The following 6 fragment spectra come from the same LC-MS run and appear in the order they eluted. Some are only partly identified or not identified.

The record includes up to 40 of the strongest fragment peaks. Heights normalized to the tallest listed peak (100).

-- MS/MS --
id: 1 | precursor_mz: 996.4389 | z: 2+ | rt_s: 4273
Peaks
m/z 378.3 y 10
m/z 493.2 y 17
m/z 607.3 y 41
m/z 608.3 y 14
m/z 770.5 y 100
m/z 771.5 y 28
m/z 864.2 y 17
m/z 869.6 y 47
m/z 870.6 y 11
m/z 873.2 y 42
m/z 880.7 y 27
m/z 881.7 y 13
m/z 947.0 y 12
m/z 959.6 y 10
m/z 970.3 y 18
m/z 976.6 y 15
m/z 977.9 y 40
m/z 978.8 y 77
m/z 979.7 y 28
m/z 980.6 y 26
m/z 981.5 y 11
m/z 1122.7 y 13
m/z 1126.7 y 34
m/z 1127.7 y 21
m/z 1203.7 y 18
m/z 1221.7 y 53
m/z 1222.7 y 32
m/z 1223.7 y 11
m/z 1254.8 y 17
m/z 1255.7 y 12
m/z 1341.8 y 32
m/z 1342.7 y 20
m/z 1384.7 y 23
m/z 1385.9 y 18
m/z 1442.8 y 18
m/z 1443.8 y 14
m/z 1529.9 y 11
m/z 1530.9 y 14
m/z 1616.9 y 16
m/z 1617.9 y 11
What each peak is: y3 +C[Carbamidomethyl]AK at 378.3 | y4 +D at 493.2 | y13 at 1530.9 | y16++ +FQS at 947.0 | b10 at 1122.7 | b11 +V at 1221.7 | b12 +Y at 1384.7 | b9-H2O at 976.6 | b11-H2O at 1203.7 | b11 13C at 1222.7 | b12 13C at 1385.9
Sequences that fit: {"VFQSSTSQEQVYN[Deamidated]DC[Carbamidomethyl]AK": "85%", "other": "15%"}
Mods: deamidation on N13 and carbamidomethylation on C15 | Calculated monoisotopic mass: 1990.8578 Da

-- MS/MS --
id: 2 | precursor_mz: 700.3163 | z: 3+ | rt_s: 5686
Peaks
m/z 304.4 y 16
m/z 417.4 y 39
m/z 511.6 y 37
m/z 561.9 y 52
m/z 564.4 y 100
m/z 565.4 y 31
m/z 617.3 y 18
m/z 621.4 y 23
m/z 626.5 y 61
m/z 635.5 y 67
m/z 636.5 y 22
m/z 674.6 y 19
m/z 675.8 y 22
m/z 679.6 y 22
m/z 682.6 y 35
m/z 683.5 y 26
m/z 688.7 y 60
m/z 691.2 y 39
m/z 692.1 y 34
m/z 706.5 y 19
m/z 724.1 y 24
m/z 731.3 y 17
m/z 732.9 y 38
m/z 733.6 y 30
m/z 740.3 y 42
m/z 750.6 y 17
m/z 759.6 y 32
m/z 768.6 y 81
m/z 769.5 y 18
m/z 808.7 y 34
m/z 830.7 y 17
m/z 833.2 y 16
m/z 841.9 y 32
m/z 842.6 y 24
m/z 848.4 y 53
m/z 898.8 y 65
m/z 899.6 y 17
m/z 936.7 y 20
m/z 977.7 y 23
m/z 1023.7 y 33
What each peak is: y3 +LER at 417.4 | y4 +F at 564.4 | y5 +A at 635.5 | y6 +A at 706.5 | y10++ at 561.9 | y11++ +E at 626.5 | y12++ +V at 675.8 | y13++ +Q at 740.3 | b6 at 621.4 | b14++ at 732.9 | b15++ +A at 768.6 | b16++ +F at 841.9 | b14-H2O++ at 724.1 | b15-H2O++ at 759.6 | b16-H2O++ at 833.2 | y2 or b3 at 304.4 | y15++ or b8 at 848.4 | y16++ or b17++ at 898.8 | y4 13C at 565.4 | y5 13C at 636.5
Sequences that fit: {"TTTTN[Deamidated]TQVEGDDEAAFLER": "65%", "TTTTNTQ[Deamidated]VEGDDEAAFLER": "20%", "other": "15%"}

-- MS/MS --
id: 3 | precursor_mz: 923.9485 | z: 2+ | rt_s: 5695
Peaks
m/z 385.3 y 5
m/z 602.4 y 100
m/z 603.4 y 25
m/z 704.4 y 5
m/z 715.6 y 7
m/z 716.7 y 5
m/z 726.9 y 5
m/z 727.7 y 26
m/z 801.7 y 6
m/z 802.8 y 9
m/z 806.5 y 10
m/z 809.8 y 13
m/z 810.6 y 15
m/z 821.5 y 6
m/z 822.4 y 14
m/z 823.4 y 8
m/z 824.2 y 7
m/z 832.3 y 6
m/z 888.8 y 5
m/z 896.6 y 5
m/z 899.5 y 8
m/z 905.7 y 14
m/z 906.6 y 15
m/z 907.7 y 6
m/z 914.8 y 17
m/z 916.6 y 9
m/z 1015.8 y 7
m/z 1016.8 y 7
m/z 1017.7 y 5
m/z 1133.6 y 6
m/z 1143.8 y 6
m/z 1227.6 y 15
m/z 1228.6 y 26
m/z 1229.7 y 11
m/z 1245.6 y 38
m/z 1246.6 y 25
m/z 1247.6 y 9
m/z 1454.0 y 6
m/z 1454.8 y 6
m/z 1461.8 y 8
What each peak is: y6 at 602.4 | y7 +L at 715.6 | y8 +S at 802.8 | y9 +N at 916.6 | y10 +V at 1015.8 | y11 +Q at 1143.8 | y14++ +C[Carbamidomethyl]EE[Carbamidomethyl] at 809.8 | b5 at 704.4 | b6 +Q at 832.3 | b10 at 1245.6 | y9-NH3 at 899.5 | b10-H2O at 1227.6 | b10-NH3 at 1228.6 | y6 13C at 603.4 | b10-NH3 13C at 1229.7 | b10 13C at 1246.6
Sequences that fit: {"DIC[Carbamidomethyl]EE[Carbamidomethyl]QVNSLPGSITK": "20%", "DIC[Carbamidomethyl]E[Carbamidomethyl]EQVNSLPGSITK": "20%", "other": "60%"}

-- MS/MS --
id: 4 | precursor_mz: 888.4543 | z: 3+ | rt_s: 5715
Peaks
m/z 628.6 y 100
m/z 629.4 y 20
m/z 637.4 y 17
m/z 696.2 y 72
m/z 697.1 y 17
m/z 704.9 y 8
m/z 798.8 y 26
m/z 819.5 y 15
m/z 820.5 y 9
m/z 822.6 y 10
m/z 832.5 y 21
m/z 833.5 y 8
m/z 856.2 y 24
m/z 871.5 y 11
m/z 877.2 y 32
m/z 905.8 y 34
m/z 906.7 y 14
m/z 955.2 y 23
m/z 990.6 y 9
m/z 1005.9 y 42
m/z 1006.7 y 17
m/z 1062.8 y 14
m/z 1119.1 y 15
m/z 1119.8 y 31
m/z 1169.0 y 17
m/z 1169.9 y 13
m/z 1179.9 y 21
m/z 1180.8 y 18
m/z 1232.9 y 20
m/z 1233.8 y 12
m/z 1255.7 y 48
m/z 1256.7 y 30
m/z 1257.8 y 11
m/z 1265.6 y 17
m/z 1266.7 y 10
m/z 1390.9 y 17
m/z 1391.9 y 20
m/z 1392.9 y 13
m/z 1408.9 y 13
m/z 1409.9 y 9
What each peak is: y7 at 832.5 | y9 +GT at 990.6 | y12 +PPA at 1255.7 | y12++ at 628.6 | y15++ +KPD at 798.8 | y16++ +D at 856.2 | y17++ +V at 905.8 | y18++ +V at 955.2 | y19++ +T at 1005.9 | y21++ +NL at 1119.1 | y22++ +V at 1169.0 | y23++ +Q at 1232.9 | b13 at 1408.9 | b13++ at 704.9 | b13-H2O++ at 696.2 | b6-NH3 or y18+++ at 637.4 | y7 13C at 833.5 | y12 13C at 1256.7 | b13 13C at 1409.9
Sequences that fit: {"QAQVNLTVVDKPDPPAGTPC[Propionamide]ASDIR": "35%", "other": "65%"}

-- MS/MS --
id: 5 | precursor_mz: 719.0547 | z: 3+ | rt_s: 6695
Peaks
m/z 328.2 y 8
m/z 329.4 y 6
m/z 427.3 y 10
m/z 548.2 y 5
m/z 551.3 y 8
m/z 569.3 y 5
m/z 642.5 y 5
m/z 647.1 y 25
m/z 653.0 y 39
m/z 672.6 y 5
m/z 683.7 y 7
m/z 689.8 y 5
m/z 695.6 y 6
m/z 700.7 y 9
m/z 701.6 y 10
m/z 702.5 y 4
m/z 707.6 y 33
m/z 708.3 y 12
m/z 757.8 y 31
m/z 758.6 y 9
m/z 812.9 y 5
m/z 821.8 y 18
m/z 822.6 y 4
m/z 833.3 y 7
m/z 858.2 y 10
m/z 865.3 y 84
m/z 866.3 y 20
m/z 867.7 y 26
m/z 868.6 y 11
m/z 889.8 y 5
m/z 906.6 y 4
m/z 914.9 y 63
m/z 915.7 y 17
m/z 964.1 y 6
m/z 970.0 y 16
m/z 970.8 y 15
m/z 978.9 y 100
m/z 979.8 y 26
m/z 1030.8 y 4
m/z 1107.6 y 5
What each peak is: y12++ at 672.6 | y14++ +GL at 757.8 | y15++ +Q at 821.8 | y15+++ at 548.2 | y16++ +S at 865.3 | y17++ +V at 914.9 | y18++ +Q at 978.9 | y18+++ at 653.0 | y19+++ +Q at 695.6 | b3 +AQQ at 328.2 | b4 +V at 427.3 | b6 +SQ at 642.5 | y18-H2O++ or y18-NH3++ at 970.0
Sequences that fit: {"AQQVSQGLDVLTAKVE[Carbamidomethyl]NAAR": "25%", "AQQVSQGLD[Carbamidomethyl]VLTAKVENAAR": "10%", "other": "65%"}

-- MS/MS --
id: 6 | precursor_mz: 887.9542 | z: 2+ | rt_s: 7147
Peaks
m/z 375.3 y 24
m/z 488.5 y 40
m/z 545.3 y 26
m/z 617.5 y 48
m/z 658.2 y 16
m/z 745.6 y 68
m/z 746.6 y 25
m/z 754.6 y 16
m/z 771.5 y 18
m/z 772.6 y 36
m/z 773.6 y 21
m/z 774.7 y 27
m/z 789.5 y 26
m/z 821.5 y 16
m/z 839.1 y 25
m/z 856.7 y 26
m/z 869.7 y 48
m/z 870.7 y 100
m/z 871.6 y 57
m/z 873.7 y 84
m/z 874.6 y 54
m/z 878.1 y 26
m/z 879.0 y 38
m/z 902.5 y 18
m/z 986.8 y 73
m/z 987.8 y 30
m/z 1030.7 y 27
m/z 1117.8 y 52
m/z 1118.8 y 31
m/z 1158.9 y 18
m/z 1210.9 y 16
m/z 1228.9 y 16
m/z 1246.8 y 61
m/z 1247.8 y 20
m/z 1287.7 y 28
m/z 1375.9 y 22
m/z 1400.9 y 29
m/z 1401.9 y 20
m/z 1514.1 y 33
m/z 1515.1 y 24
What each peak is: none made
Sequences that fit: unknown

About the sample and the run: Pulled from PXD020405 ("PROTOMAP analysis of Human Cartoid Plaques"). Taxon: Homo sapiens. The study compares the proteome of ruptured (ulcerated) regions of human carotid atherosclerotic plaques with stable plaque tissue from the same specimens, using the PROTOMAP approach. Recorded for this sample: material: carotid atherosclerotic plaque tissue; clinical group: carotid atherosclerosis; method: SDS-PAGE in-gel tryptic digest, label-free LC-MS/MS; fraction: gel band 4. Proteolytic enzyme: trypsin. Fragmentation was carried out by CID. Fragment m/z values are accurate only to about 0.5.